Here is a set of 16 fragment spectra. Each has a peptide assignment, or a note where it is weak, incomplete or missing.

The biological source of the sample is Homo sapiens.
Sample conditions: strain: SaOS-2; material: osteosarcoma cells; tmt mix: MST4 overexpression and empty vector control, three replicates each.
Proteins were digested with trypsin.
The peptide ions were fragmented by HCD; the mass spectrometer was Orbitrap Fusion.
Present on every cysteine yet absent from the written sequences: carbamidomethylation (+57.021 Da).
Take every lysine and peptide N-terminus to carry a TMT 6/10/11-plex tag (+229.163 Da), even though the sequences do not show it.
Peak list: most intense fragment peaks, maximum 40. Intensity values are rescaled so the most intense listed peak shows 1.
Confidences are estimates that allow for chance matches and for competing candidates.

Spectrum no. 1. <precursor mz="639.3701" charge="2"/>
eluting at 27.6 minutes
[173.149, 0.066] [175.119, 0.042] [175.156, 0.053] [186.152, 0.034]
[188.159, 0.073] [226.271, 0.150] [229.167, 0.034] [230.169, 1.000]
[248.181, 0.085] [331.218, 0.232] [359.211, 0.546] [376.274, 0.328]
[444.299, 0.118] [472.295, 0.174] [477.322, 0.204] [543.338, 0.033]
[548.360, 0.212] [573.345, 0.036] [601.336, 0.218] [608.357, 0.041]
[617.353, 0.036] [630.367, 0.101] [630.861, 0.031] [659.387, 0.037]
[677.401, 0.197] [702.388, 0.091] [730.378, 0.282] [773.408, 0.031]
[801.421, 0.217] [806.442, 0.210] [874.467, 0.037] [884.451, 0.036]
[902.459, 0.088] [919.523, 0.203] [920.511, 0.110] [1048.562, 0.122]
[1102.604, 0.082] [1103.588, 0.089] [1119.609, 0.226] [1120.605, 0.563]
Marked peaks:
whole tag 230.169
a1+ 331.218
b1+ 359.211
y1+ 376.274
a2+ 444.299
b2+ 472.295
y2+ 477.322
y3+ 548.360
a3+ 573.345
b3+ 601.336
p-H2O++ 630.367
p-NH3++ 630.861
y4-H2O+ 659.387
y4+ 677.401
a4+ 702.388
b4+ 730.378
b5+ 801.421
y5+ 806.442
a6+ 874.467
b6-H2O+ 884.451
b6+ 902.459
y6+ 919.523
Peptide candidates:
1) EIEEATK - weak, 50%
2) ELEEATK - weak, 50%

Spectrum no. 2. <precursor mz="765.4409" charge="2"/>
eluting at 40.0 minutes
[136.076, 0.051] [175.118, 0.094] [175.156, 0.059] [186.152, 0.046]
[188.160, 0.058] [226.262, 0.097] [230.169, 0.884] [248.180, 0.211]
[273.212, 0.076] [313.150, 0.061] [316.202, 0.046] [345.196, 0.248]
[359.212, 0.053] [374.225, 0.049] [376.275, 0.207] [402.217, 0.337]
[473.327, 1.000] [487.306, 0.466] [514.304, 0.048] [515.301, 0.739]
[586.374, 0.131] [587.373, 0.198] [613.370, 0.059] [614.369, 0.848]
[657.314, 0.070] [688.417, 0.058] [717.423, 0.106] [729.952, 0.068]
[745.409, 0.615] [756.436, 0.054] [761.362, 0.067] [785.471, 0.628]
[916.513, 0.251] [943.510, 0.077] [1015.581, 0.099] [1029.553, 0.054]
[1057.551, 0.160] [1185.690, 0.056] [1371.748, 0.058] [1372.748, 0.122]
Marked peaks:
whole tag 230.169
internal PTN 313.150
b1+ 345.196
a2+ 374.225
y1+ 376.275
b2+ 402.217
y2+ 473.327
a3+ 487.306
b3+ 515.301
a4+ 586.374
y3+ 587.373
b4+ 614.369
y4+ 688.417
b5+ 745.409
p-H2O++ 756.436
y5+ 785.471
y6+ 916.513
b7+ 943.510
y7+ 1015.581
a8+ 1029.553
b8+ 1057.551
y9+ 1185.690
Peptide candidates:
1) DGIVMPTNPK - very strong, 99%
Mass error: -1.1 ppm | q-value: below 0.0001 | Protein match: Junctional adhesion molecule A (F11R, Q9Y624)

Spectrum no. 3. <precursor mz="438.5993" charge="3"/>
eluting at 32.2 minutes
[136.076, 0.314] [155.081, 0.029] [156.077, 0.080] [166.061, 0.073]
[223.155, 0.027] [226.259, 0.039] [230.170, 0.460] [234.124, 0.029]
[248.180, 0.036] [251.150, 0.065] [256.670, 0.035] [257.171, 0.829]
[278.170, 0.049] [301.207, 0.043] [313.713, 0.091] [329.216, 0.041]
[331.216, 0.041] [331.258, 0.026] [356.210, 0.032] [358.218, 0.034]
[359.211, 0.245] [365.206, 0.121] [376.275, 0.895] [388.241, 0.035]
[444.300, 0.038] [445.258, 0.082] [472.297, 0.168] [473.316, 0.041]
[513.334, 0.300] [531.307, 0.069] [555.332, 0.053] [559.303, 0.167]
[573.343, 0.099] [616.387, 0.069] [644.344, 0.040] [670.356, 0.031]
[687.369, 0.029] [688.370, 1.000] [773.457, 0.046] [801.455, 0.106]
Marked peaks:
internal LH-CO 223.155
whole tag 230.170
internal LH 251.150
y2++ 257.171
y3++ 313.713
a1+ 331.216
b1+ 359.211
y1+ 376.275
a2+ 444.300
b2+ 472.297
y2+ 513.334
b3-H2O+ 555.332
b3+ 573.343
b4-H2O+ 670.356
b4+ 688.370
a5+ 773.457
b5+ 801.455
Peptide candidates:
1) ELTDLHK - very strong, 99%
Mass error: +0.3 ppm | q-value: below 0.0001 | Protein match: TATA element modulatory factor (TMF1, P82094)

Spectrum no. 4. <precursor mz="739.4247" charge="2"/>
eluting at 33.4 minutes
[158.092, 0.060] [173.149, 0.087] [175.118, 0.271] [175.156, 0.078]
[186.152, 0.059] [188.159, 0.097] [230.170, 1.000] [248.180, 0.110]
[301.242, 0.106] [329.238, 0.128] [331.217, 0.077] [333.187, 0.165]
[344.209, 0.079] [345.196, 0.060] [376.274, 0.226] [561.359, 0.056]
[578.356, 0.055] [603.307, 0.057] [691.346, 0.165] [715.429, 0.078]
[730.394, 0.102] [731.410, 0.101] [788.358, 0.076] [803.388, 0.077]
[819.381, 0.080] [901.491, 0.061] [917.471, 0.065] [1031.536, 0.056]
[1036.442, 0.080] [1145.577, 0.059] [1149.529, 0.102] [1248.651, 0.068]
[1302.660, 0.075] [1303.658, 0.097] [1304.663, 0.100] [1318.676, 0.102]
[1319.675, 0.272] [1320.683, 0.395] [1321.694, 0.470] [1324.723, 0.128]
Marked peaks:
whole tag 230.170
b1+ 331.217
y1+ 376.274
b5+ 819.381
b7+ 1031.536
Peptide candidates:
1) TCAEQIVAK - strong, 90%
Mass error: -1.9 ppm | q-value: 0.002 | Protein match: Rho guanine nucleotide exchange factor 12 (ARHGEF12, Q9NZN5)

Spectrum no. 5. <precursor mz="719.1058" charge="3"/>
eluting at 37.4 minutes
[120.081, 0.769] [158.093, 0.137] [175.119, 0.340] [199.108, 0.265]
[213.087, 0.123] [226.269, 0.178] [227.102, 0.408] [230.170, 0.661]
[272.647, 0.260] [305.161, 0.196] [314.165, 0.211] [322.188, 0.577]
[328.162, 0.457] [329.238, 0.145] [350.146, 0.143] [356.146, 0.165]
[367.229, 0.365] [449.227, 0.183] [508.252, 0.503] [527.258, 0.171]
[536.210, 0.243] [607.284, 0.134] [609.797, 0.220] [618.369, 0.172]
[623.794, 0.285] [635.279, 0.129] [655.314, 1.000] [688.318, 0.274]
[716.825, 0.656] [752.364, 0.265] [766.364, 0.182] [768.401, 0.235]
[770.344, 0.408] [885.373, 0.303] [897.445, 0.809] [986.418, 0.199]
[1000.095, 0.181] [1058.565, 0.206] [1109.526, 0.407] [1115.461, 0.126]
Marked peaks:
whole tag 230.170
b1+ 329.238
y3+ 618.369
y7+ 1058.565
Peptide candidates:
1) VIVAQKPDVEQNK - weak, 60%
2) SGLTVPTSPKGRLLDR - very weak, 5%

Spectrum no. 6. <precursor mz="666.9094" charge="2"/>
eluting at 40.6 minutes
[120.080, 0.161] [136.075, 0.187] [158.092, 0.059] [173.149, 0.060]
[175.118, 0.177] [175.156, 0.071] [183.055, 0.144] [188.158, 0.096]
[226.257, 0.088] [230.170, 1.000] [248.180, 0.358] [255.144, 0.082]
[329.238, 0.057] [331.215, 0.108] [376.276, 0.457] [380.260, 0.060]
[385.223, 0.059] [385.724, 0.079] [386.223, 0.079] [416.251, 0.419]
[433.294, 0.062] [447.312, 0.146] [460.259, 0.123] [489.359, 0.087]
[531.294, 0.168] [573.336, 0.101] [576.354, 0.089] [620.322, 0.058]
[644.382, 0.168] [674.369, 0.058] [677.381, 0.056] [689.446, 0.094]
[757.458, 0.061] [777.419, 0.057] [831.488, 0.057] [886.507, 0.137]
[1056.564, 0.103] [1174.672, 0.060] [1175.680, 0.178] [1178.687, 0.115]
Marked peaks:
whole tag 230.170
b1+ 331.215
y1+ 376.276
y2+ 447.312
b2+ 460.259
b3+ 531.294
y3+ 576.354
b4+ 644.382
y4+ 689.446
b5+ 757.458
b6+ 886.507
Peptide candidates:
1) TEALLEAK - very strong, 99%
Mass error: -1.8 ppm | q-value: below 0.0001 | Protein match: Golgin subfamily A member 4 (GOLGA4, Q13439)

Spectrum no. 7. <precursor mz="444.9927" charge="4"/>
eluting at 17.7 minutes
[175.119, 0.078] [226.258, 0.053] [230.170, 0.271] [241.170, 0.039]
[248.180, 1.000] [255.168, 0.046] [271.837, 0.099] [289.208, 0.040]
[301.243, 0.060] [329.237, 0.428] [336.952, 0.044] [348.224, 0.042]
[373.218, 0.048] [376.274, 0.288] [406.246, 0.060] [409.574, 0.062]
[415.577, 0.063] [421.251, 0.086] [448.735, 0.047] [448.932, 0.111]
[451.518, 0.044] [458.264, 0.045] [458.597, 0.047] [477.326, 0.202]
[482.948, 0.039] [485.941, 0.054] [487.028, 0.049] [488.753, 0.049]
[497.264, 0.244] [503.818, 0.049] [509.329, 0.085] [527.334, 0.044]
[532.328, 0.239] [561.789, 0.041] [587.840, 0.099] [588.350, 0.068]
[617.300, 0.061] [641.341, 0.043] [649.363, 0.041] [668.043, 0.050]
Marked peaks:
y1+ 175.119
whole tag 230.170
a1+ 301.243
b1+ 329.237
y3+ 373.218
y7++ 448.735
y8-NH3++ 488.753
y8++ 497.264
b3-H2O+ 509.329
b3+ 527.334
y9++ 561.789
y10-NH3++ 617.300
y5-NH3+ 641.341
Peptide candidates:
1) VPTQEPTHREPTR - very strong, 99%
Mass error: -3.6 ppm | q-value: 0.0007 | Protein match: KN motif and ankyrin repeat domain-containing protein 2 (KANK2, Q63ZY3)

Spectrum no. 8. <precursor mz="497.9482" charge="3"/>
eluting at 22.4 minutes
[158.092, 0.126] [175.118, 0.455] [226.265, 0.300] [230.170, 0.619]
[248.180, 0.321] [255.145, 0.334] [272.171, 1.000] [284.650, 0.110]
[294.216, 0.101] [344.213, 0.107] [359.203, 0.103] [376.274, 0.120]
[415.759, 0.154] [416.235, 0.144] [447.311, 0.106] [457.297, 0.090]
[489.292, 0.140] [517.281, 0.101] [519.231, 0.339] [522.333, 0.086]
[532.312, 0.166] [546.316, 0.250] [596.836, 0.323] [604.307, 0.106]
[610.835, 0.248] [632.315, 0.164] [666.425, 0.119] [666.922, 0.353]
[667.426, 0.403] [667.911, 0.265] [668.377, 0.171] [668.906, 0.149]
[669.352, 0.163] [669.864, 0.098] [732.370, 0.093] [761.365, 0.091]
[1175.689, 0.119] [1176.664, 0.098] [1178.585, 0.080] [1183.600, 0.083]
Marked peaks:
y1-NH3+ 158.092
y1+ 175.118
whole tag 230.170
y2-NH3+ 255.145
y2+ 272.171
b1+ 344.213
b3++ 415.759
b4++ 489.292
b5++ 546.316
b6++ 610.835
Peptide candidates:
1) NKEFNEPR - very strong, 99%
Mass error: -1.3 ppm | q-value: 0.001 | Protein match: Protein furry homolog-like (FRYL, O94915)

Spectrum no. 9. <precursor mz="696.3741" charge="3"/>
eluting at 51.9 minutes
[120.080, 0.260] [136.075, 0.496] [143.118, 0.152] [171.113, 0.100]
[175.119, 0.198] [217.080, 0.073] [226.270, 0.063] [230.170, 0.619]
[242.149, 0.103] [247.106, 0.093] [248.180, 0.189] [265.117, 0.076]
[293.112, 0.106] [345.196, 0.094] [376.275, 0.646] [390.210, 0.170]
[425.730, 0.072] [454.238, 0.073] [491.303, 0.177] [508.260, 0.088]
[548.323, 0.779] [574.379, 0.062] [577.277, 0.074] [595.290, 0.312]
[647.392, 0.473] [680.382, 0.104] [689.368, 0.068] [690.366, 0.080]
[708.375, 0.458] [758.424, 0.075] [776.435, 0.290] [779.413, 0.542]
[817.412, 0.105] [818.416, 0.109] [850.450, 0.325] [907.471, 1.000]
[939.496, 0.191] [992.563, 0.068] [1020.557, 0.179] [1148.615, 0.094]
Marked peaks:
imm Y 136.075
internal GL-CO 143.118
internal GL 171.113
whole tag 230.170
internal LQ 242.149
internal YE-CO 265.117
internal YE 293.112
b1+ 345.196
y1+ 376.275
y2+ 491.303
b2+ 508.260
y3+ 548.323
b3-H2O+ 577.277
b3+ 595.290
y4+ 647.392
a4+ 680.382
y11++ 690.366
b4+ 708.375
y5-H2O+ 758.424
y5+ 776.435
b5+ 779.413
b6+ 850.450
b7+ 907.471
y6+ 939.496
a8+ 992.563
b8+ 1020.557
b9+ 1148.615
Peptide candidates:
1) DYSIAAGLQYEVGDK - very strong, 99%
Mass error: +0.8 ppm | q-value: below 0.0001 | Protein match: OTU domain-containing protein 4 (OTUD4, Q01804)

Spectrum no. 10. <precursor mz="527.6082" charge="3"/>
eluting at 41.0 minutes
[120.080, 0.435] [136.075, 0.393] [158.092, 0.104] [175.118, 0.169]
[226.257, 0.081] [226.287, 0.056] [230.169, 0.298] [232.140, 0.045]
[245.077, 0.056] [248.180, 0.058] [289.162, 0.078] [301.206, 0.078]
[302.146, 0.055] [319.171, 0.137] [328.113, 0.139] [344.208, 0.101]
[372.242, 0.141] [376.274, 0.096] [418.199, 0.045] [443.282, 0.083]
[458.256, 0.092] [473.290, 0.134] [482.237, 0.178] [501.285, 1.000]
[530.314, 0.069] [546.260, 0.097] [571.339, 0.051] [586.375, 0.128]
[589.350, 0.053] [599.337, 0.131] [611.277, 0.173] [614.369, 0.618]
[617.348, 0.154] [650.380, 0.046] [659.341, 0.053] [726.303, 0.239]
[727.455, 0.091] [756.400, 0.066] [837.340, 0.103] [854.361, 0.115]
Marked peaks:
imm Y 136.075
y1-NH3+ 158.092
y1+ 175.118
whole tag 230.169
y2+ 232.140
internal DE 245.077
b1+ 301.206
y3-NH3+ 302.146
y3+ 319.171
b2+ 372.242
a3+ 473.290
y4+ 482.237
b3+ 501.285
a4+ 586.375
y5+ 611.277
b4+ 614.369
y6+ 726.303
b5+ 727.455
y7-NH3+ 837.340
y7+ 854.361
Peptide candidates:
1) AAELLQDEYSGR - very strong, 99%
Mass error: -1.1 ppm | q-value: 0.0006 | Protein match: Protein misato homolog 1 (MSTO1, Q9BUK6)

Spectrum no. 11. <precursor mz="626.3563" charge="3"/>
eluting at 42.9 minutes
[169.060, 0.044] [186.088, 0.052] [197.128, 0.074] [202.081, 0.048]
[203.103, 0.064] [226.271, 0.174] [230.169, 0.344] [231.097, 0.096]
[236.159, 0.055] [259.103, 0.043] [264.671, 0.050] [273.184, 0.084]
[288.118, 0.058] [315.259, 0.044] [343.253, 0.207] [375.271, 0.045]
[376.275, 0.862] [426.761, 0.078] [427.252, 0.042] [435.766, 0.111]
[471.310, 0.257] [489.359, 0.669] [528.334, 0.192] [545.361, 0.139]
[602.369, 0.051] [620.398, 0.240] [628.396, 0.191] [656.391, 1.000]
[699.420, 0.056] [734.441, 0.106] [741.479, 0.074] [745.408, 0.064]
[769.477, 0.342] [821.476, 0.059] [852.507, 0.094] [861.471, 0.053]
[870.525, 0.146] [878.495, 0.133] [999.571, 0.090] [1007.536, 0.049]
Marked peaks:
internal QG 186.088
internal SN 202.081
internal TE-CO 203.103
whole tag 230.169
internal TE 231.097
internal GSN 259.103
internal TEG 288.118
a1+ 315.259
b1+ 343.253
y1+ 376.275
b2+ 471.310
y2+ 489.359
b3+ 528.334
y3+ 620.398
a4+ 628.396
b4+ 656.391
y4+ 734.441
a5+ 741.479
b5+ 769.477
y5+ 821.476
b6-H2O+ 852.507
y6-NH3+ 861.471
b6+ 870.525
y6+ 878.495
b7+ 999.571
y7+ 1007.536
Peptide candidates:
1) LQGQITEGSNMIK - very strong, 99%
Mass error: -1.2 ppm | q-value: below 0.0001 | Protein match: Histone acetyltransferase KAT7 (KAT7, O95251)

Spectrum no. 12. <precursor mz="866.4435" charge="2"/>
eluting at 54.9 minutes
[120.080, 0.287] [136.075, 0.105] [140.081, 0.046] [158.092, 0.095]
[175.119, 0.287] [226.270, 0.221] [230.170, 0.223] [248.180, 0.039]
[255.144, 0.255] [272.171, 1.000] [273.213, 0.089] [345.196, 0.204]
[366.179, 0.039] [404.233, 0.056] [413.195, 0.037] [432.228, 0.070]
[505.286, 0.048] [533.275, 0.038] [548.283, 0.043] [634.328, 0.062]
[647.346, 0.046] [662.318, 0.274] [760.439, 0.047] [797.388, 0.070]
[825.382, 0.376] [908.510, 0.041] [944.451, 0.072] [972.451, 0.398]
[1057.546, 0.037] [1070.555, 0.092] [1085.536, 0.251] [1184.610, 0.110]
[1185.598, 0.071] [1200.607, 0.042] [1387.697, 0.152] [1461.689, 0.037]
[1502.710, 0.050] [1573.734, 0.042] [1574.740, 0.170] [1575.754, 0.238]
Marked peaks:
imm F 120.080
imm Y 136.075
y1-NH3+ 158.092
y1+ 175.119
whole tag 230.170
y2-NH3+ 255.144
y2+ 272.171
b1+ 345.196
a2+ 404.233
b2+ 432.228
a3+ 505.286
b3+ 533.275
y4+ 548.283
a4+ 634.328
y5+ 647.346
b4+ 662.318
y6+ 760.439
a5+ 797.388
b5+ 825.382
a6+ 944.451
b6+ 972.451
y8+ 1070.555
b7+ 1085.536
b8+ 1184.610
y11+ 1387.697
Peptide candidates:
1) DSTEYFIVFEPR - very strong, 99%
Mass error: +0.3 ppm | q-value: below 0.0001 | Protein match: Structural maintenance of chromosomes flexible hinge domain-containing protein 1 (SMCHD1, A6NHR9)

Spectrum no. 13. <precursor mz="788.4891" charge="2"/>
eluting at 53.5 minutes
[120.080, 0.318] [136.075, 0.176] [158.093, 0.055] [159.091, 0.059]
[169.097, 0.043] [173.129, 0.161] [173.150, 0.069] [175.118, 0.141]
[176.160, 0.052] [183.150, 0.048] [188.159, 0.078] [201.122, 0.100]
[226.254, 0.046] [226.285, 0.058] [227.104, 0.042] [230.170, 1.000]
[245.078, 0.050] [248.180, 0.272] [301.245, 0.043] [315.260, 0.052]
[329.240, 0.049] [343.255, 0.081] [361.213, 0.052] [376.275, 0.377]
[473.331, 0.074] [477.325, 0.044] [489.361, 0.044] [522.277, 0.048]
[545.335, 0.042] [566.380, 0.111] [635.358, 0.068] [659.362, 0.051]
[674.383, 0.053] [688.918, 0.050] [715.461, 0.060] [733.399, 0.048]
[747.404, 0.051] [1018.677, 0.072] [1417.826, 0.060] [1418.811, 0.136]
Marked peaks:
whole tag 230.170
a1+ 315.260
b1+ 343.255
y1+ 376.275
Peptide candidates:
1) LSSLQLELSK - weak, 60%

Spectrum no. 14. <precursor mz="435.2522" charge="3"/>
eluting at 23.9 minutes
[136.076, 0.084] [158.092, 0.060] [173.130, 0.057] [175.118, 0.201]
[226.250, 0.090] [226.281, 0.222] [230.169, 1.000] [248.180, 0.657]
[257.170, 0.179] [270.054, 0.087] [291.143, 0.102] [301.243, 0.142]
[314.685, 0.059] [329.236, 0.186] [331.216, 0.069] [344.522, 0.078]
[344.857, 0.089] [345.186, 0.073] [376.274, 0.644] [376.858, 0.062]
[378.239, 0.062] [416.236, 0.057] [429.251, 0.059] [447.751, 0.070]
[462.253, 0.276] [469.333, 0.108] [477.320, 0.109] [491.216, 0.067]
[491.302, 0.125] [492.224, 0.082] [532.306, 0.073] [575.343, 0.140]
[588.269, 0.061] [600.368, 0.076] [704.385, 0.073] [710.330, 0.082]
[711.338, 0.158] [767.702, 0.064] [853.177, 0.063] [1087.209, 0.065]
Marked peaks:
whole tag 230.169
y2++ 257.170
b1+ 331.216
y1+ 376.274
p-H2O+++ 429.251
b2+ 462.253
b3+ 575.343
y3+ 600.368
b4+ 704.385
Peptide candidates:
1) TMLESHK - very strong, 99%
Mass error: -1.8 ppm | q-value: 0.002 | Protein match: Mitochondrial calcium uniporter regulator 1 (MCUR1, Q96AQ8)

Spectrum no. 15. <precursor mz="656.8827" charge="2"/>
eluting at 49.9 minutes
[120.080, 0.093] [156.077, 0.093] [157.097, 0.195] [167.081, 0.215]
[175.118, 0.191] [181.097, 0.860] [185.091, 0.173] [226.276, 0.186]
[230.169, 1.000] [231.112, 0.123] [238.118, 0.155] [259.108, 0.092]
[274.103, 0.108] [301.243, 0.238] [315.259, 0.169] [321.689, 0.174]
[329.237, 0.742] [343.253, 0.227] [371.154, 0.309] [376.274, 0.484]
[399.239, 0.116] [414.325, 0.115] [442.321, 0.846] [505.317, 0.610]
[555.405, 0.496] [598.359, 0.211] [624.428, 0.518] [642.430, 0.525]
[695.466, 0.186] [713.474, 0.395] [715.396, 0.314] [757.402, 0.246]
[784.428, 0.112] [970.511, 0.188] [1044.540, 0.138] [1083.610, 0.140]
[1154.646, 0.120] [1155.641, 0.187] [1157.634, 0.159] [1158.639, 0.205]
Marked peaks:
y1+ 175.118
whole tag 230.169
a1+ 315.259
b1+ 343.253
y5+ 598.359
b4+ 715.396
y7+ 784.428
y8+ 970.511
Peptide candidates:
1) LWGEPVNLR - strong, 90%
Mass error: +0.5 ppm | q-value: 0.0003

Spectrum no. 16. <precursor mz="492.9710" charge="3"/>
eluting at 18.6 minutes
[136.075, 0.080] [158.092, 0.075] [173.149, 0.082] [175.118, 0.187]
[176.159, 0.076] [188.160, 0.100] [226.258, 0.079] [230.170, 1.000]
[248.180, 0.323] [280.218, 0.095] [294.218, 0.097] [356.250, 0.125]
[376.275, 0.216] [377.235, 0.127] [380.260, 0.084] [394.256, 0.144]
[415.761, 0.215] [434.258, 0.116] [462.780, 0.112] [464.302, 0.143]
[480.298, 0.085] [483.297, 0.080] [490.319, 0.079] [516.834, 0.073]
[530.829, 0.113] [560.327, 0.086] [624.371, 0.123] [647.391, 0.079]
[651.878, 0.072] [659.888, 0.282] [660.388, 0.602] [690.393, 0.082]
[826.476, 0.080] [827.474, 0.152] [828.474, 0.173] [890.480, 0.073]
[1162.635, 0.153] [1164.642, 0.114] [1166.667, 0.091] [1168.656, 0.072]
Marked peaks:
whole tag 230.170
b1++ 294.218
y1+ 376.275
b3++ 394.256
y2+ 490.319
y4+ 690.393
y6+ 890.480
Peptide candidates:
1) KAEAENK - strong, 90%
Mass error: -0.3 ppm | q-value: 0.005 | Protein match: ATP-dependent RNA helicase DHX30 (DHX30, Q7L2E3)